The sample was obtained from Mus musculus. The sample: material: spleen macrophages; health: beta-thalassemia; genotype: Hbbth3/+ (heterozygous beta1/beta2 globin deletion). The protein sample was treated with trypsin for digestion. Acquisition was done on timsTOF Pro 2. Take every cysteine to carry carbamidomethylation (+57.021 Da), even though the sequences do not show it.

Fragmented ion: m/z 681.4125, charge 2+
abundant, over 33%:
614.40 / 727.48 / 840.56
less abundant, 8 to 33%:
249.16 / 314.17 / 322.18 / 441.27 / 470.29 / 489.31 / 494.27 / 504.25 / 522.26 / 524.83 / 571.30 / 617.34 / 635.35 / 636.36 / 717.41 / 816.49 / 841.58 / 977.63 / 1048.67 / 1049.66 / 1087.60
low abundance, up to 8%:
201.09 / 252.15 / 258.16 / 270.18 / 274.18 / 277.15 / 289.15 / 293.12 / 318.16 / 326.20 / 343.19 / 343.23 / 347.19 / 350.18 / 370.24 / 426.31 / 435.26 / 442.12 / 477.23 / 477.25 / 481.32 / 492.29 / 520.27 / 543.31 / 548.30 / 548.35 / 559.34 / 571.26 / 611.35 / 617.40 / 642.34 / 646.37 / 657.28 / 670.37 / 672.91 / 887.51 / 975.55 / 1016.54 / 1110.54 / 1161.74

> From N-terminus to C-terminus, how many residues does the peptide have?
Peptide length = 13 residues.

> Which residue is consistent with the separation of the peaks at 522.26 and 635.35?
A gap of 113.09 fits leucine or isoleucine (L/I), residue mass 113.08.

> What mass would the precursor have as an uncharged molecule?
A neutral mass of 1360.810 Da follows from (m/z − 1.00728) × 2.

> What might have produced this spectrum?
EAIAHLLGVALVR
Posterior probability: 0.99
Competing matches: none

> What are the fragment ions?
{"201.09": "b2", "270.18": "internal LGV", "274.18": "y2", "314.17": "b3", "322.18": "internal IAH", "370.24": "y3-NH3", "489.31": "y9++", "494.27": "a5", "504.25": "b5-H2O", "522.26": "b5", "524.83": "y10++", "614.40": "y6", "617.34": "b6-H2O", "635.35": "b6", "672.91": "precursor-NH3++", "727.48": "y7", "840.56": "y8", "975.55": "b10", "977.63": "y9", "1048.67": "y10", "1161.74": "y11"}

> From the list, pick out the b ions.
b2, b3, b5, b6 and b10.

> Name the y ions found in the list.
y2, y6, y7, y8, y9, y10 and y11.